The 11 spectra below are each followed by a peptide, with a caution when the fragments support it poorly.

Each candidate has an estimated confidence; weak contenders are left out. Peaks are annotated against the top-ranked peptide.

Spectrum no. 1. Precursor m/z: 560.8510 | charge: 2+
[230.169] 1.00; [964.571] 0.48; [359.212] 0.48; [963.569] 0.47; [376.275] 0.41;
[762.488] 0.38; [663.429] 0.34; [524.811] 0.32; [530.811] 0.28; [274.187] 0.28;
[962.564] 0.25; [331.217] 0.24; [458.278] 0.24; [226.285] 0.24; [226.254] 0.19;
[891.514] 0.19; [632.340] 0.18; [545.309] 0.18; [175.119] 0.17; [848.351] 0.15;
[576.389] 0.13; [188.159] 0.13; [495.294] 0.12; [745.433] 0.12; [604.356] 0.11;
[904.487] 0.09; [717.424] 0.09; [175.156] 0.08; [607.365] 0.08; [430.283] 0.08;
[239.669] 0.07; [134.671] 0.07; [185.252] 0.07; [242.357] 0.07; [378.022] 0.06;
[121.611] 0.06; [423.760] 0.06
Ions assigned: nothing assigned
Putative peptide: no reliable match

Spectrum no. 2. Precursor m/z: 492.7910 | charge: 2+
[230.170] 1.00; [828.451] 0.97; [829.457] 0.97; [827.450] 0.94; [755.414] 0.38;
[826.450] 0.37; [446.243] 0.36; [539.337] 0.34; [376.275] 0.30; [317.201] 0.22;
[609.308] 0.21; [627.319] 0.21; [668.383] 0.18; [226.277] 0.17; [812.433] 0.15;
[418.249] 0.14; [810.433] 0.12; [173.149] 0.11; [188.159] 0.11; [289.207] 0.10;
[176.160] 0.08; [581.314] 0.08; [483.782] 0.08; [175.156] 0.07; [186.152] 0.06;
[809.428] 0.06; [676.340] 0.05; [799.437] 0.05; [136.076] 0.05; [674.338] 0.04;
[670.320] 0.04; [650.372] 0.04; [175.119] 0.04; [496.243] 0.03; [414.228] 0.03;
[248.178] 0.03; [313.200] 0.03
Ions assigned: nothing assigned
Putative peptide: no peptide assigned

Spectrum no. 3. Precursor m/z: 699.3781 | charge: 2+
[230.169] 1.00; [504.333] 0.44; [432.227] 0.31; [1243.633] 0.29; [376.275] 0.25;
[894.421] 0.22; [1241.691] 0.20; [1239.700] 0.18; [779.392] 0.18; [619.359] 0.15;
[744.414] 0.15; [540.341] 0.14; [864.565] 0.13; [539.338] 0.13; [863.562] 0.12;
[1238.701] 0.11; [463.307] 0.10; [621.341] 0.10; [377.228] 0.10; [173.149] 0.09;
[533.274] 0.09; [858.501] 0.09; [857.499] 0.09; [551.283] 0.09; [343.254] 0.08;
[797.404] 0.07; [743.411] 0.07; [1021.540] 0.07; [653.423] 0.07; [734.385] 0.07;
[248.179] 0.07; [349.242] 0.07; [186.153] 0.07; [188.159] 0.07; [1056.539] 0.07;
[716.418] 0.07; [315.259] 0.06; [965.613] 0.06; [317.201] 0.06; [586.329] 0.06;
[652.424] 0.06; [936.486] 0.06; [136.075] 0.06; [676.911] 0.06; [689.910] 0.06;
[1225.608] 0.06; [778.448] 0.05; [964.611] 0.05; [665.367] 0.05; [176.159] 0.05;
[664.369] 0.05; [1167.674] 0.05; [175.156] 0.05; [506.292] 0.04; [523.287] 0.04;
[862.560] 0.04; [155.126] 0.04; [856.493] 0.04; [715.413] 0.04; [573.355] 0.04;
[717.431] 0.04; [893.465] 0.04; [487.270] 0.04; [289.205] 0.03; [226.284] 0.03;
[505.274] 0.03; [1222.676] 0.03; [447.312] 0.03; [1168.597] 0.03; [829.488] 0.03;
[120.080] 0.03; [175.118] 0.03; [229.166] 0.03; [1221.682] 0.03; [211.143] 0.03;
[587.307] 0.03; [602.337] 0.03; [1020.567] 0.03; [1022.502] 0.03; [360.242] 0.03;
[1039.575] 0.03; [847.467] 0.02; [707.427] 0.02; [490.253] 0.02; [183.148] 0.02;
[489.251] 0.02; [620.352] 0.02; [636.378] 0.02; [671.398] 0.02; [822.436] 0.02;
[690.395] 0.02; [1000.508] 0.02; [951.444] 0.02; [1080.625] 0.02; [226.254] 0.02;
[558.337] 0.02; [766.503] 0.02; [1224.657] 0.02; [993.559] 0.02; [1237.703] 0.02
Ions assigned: nothing assigned
Putative peptide: unknown

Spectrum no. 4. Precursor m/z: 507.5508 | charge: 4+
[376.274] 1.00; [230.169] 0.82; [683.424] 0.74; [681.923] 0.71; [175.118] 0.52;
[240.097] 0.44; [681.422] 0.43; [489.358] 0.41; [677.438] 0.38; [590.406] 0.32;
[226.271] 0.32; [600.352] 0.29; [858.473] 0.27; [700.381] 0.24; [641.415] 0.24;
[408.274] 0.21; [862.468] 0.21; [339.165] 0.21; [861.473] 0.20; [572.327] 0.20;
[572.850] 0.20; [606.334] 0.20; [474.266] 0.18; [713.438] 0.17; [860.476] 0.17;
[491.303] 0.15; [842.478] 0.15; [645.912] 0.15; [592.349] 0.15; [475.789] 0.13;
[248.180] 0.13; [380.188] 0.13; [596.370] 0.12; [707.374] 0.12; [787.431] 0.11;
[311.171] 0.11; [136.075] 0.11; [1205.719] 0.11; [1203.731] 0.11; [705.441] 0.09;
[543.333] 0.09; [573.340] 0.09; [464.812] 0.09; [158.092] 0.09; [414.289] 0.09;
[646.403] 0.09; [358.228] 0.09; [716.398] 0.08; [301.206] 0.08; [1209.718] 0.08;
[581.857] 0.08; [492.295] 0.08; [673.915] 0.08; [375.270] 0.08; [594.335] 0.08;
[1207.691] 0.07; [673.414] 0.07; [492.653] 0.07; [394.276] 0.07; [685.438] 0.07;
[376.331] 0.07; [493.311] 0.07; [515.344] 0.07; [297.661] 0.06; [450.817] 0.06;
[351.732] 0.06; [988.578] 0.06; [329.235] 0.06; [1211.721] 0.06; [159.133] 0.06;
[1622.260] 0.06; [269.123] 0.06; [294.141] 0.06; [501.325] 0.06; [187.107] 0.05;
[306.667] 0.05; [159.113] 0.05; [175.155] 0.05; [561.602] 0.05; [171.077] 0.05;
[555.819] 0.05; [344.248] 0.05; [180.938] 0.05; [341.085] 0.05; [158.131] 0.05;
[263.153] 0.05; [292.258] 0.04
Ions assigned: nothing assigned
Putative peptide: no reliable match

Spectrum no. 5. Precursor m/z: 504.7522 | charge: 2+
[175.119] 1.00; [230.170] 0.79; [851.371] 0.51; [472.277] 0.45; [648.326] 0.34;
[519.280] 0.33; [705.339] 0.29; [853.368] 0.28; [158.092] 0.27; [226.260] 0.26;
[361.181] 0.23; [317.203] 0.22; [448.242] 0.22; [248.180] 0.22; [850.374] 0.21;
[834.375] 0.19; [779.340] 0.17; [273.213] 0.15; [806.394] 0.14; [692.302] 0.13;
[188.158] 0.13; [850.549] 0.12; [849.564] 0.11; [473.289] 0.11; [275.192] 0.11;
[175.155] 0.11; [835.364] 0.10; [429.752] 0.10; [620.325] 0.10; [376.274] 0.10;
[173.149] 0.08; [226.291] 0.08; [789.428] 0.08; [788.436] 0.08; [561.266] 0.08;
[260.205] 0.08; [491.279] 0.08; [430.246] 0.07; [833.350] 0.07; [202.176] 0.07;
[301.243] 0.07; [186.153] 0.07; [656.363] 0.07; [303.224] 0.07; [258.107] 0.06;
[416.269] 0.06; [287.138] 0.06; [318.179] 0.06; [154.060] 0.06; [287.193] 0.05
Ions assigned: {"y1+": 175.119, "y3+": 361.181, "y5+": 561.266, "y6+": 692.302, "b1+": 317.203, "b2+": 448.242, "b3+": 519.280, "b4+": 648.326, "b5+": 705.339, "b6+": 834.375, "y1-NH3+": 158.092, "y2-NH3+": 287.138, "a3+": 491.279, "a4+": 620.325, "a6+": 806.394, "internal AEG": 258.107, "intact tag": 230.170}
Putative peptide: (+229.16)-SMAEGER
Confidence: medium

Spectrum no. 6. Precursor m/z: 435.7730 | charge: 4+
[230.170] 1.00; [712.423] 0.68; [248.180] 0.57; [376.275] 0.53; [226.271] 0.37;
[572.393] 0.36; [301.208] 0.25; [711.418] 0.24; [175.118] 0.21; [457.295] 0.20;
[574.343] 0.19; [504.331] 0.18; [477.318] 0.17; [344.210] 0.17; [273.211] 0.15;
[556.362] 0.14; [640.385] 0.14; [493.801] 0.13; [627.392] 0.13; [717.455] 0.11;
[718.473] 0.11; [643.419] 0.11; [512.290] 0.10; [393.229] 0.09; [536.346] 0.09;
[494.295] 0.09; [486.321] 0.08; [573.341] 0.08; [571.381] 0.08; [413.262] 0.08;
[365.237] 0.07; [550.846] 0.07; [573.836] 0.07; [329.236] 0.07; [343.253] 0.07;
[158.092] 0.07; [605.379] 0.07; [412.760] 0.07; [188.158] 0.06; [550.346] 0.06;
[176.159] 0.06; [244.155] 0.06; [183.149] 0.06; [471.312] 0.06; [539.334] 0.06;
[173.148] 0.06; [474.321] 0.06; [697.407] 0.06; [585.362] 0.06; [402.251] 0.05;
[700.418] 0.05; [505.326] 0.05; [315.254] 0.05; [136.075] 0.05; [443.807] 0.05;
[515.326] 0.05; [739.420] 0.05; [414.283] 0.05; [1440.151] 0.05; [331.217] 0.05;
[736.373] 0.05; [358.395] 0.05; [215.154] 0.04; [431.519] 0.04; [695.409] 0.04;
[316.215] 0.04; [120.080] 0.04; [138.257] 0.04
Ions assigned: nothing assigned
Putative peptide: unidentified

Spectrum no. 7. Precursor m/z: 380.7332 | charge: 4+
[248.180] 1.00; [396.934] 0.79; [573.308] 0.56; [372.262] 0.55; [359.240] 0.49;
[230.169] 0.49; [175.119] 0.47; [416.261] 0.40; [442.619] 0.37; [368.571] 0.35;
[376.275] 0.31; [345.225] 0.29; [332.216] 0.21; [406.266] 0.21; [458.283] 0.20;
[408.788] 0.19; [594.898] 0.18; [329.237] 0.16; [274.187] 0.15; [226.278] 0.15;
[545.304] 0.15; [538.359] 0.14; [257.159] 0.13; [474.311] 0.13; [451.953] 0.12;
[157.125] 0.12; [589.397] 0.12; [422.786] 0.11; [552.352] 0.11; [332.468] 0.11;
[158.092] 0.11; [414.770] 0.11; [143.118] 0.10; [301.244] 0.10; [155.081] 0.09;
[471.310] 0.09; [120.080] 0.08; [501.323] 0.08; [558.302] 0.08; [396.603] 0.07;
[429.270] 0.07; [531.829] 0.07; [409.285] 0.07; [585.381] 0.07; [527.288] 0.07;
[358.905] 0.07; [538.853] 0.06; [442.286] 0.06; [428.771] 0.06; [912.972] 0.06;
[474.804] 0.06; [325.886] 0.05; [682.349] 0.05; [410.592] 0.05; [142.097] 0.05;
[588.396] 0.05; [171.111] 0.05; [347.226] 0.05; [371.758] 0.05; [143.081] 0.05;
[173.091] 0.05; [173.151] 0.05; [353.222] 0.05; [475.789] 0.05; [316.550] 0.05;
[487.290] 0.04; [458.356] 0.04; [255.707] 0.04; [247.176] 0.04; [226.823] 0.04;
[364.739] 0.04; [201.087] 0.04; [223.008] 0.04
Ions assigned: nothing assigned
Putative peptide: unidentified

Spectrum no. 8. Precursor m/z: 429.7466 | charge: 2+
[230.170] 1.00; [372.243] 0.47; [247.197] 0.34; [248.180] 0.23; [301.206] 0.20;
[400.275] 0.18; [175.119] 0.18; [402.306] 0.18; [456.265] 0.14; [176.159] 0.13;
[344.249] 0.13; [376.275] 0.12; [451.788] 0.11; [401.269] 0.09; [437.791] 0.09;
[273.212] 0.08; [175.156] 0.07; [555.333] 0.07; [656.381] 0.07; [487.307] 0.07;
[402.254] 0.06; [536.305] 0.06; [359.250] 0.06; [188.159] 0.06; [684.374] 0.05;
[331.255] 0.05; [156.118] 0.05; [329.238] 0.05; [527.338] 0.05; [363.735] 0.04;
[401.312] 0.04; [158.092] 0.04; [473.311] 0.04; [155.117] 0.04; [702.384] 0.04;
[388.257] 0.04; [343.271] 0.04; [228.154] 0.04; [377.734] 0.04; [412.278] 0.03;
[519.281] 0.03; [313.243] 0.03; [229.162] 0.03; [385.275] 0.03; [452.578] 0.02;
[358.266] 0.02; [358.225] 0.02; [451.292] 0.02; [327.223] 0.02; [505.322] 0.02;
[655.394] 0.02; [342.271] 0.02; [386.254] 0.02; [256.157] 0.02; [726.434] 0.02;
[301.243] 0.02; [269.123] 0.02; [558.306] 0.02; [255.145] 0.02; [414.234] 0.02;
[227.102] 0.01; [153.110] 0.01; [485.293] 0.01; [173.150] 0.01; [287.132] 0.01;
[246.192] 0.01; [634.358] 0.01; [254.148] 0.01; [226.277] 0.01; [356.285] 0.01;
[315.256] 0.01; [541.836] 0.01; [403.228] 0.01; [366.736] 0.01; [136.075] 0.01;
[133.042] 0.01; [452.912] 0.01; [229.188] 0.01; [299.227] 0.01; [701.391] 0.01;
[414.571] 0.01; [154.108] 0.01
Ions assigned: nothing assigned
Putative peptide: no peptide assigned

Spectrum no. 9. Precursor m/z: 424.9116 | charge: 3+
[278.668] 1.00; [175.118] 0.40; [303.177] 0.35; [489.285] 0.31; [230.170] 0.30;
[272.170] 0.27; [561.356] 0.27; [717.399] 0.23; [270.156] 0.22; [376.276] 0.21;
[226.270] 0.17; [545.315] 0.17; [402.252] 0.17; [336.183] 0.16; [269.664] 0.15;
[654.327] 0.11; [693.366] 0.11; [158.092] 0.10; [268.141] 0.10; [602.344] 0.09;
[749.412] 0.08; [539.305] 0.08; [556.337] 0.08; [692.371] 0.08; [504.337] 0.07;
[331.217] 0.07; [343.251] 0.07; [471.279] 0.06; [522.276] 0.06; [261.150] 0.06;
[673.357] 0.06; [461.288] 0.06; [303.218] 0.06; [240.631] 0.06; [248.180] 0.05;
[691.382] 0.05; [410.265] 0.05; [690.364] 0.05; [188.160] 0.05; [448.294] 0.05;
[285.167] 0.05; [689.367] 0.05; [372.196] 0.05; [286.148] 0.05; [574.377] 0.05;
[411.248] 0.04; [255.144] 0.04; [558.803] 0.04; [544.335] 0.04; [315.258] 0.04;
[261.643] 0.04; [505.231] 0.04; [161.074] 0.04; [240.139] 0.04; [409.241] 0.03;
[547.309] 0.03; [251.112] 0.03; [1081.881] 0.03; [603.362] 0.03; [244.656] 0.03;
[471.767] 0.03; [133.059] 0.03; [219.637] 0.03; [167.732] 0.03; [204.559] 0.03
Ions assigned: nothing assigned
Putative peptide: unknown

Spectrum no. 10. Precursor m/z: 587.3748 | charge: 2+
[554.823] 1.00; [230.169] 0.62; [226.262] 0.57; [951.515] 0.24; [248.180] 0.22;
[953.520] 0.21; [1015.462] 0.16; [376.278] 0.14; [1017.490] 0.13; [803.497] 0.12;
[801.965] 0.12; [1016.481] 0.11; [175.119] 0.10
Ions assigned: nothing assigned
Putative peptide: no peptide assigned

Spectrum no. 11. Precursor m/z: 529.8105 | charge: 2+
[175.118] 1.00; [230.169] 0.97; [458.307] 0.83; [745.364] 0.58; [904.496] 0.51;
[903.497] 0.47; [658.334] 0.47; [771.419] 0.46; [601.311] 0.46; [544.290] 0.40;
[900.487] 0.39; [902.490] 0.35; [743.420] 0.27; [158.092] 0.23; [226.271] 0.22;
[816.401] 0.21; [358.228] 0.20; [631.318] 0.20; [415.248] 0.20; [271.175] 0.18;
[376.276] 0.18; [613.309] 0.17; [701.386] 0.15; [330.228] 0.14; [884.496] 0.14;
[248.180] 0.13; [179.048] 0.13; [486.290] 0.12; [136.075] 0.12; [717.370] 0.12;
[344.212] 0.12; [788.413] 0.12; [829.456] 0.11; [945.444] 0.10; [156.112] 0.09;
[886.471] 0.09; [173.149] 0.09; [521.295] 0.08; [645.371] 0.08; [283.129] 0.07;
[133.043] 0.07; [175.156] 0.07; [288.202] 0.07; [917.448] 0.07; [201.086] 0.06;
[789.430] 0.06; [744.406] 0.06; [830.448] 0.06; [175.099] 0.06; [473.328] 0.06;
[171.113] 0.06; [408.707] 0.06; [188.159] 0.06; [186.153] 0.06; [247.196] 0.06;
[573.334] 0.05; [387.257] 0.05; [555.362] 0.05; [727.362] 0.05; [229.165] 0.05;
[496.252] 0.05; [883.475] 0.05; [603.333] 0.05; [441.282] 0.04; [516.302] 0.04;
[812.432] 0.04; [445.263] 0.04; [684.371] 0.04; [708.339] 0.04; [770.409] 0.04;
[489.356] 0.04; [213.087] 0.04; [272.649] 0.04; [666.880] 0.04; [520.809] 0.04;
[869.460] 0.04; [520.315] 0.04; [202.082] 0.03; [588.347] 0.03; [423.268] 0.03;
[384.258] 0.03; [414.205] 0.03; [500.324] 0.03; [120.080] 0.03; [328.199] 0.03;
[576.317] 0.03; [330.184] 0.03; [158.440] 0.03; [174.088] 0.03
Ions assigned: {"y1+": 175.118, "y2+": 288.202, "y4+": 458.307, "y5+": 573.334, "y6+": 701.386, "b1+": 358.228, "b2+": 486.290, "b3+": 601.311, "b4+": 658.334, "b5+": 771.419, "b6+": 884.496, "y1-NH3+": 158.092, "y2-NH3+": 271.175, "y3-NH3+": 384.258, "y4-NH3+": 441.282, "y6-NH3+": 684.371, "a5+": 743.420, "precursor-H2O++": 520.809, "precursor-NH3++": 521.295, "intact tag": 230.169}
Putative peptide: (+229.16)-QQDGLLR
Confidence: fairly high
Modified residues: a TMT 6/10/11-plex tag on the N-terminus
Formula: C42[13C]4H80N13[15N]O14
Error: -1.7 ppm
Cleavages seen: 6 of 6
Species: Homo sapiens

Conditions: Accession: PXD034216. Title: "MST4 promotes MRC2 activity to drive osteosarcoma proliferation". The biological source of the sample is Homo sapiens. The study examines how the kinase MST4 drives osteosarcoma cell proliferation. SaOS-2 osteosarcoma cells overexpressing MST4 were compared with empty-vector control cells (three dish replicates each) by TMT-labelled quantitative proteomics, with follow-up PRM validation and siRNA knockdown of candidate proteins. Sample details: strain: SaOS-2; material: osteosarcoma cells; tmt mix: MST4 overexpression and empty vector control, three replicates each. The protease here was trypsin. Mass spectrometer: Orbitrap Fusion. Fragmentation method: HCD.